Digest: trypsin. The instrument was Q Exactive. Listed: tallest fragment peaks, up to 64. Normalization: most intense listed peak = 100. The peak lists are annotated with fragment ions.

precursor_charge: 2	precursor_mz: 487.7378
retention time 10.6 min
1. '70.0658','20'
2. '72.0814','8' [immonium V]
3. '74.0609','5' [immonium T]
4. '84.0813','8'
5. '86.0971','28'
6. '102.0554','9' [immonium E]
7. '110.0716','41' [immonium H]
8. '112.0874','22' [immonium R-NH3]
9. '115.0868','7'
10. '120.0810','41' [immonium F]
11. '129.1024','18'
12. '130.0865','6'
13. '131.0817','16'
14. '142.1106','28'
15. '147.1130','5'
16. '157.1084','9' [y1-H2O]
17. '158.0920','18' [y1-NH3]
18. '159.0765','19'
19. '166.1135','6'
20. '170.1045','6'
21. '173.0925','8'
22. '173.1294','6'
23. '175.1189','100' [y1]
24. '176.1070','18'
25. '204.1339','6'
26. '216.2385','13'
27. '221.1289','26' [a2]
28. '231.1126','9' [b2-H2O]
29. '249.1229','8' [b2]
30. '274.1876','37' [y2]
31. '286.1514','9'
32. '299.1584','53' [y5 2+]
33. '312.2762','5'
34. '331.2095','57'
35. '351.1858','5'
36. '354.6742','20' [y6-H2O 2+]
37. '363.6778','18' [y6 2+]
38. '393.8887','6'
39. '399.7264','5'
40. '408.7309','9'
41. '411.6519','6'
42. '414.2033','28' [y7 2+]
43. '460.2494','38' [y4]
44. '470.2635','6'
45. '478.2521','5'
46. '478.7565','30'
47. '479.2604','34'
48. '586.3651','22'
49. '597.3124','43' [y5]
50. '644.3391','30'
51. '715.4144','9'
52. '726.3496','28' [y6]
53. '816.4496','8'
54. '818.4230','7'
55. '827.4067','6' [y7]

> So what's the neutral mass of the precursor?
The calculation (m/z − 1.00728) × 2 returns 973.461 Da.

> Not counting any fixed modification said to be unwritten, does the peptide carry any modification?
None.

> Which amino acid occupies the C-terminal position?
That is arginine (R).

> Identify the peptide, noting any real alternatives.
FTEHGEVR
Est. probability: 99%
Runners-up: none close